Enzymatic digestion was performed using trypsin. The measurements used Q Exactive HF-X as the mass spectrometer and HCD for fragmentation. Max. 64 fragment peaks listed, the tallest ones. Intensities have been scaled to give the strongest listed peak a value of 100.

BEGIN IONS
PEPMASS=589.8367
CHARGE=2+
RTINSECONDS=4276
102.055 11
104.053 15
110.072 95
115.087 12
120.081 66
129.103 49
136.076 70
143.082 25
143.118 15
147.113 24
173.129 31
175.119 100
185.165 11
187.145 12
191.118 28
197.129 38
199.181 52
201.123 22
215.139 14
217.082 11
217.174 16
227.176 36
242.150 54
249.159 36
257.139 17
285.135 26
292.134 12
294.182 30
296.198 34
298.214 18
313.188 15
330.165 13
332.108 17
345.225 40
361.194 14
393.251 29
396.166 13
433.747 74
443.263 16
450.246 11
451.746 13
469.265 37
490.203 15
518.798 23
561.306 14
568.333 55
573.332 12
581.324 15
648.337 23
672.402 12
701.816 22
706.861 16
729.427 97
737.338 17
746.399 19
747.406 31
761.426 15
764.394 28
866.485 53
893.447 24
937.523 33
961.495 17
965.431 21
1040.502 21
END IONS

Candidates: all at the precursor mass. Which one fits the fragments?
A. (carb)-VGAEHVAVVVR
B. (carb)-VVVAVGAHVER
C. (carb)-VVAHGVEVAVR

Candidate C, (carb)-VVAHGVEVAVR. b and y ions matched to peaks: 3 for A, 6 for B and 14 for C.

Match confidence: 90%
Marked peaks:
- immonium E, 102.055
- immonium H, 110.072
- a1, 115.087
- b1, 143.082
- y1, 175.119
- b2, 242.150
- b3, 313.188
- y3, 345.225
- y8++, 433.747
- b4, 450.246
- y9++, 469.265
- y10++, 518.798
- y5, 573.332
- precursor-NH3++, 581.324
- y6, 672.402
- y7, 729.427
- y8, 866.485
- y9, 937.523